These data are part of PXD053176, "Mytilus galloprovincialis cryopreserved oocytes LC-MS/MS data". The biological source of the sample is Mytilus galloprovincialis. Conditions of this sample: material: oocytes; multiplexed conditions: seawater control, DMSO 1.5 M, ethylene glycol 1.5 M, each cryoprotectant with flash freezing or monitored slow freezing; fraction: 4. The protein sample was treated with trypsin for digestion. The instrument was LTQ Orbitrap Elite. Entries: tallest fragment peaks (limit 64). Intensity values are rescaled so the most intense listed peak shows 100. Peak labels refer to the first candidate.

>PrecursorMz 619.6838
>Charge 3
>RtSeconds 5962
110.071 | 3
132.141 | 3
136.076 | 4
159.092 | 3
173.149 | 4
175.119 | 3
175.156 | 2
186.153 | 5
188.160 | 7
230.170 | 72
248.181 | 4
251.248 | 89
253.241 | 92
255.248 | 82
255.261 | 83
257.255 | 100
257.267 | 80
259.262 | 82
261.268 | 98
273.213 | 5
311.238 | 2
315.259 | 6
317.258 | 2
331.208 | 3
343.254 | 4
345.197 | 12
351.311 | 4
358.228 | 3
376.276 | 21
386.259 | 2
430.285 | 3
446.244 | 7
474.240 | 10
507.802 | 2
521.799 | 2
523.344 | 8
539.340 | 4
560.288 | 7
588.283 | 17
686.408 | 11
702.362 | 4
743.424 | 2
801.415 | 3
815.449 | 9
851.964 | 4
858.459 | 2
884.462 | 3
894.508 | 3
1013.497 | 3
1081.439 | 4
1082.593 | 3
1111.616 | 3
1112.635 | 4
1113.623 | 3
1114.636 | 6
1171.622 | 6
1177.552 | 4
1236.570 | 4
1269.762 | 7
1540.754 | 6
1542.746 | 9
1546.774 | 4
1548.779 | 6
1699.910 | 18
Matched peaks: 136.08 [imm Y], 230.17 [tag ion], 345.20 [b1], 376.28 [y1], 446.24 [a2], 474.24 [b2], 521.80 [b5++], 523.34 [y2], 560.29 [a3], 588.28 [b3], 686.41 [y3], 815.45 [y4], 1269.76 [y6]
ID: [+229.1629]-DENPK[+229.1629]EYFK[+229.1629]
Conf.: probable
Modifications: a TMT 6/10/11-plex tag on the N-terminus, a TMT 6/10/11-plex tag on K5 and a TMT 6/10/11-plex tag on K9 | Chemical formula: C77[13C]12H136N15[15N]3O24 | Precursor error: +0.4 ppm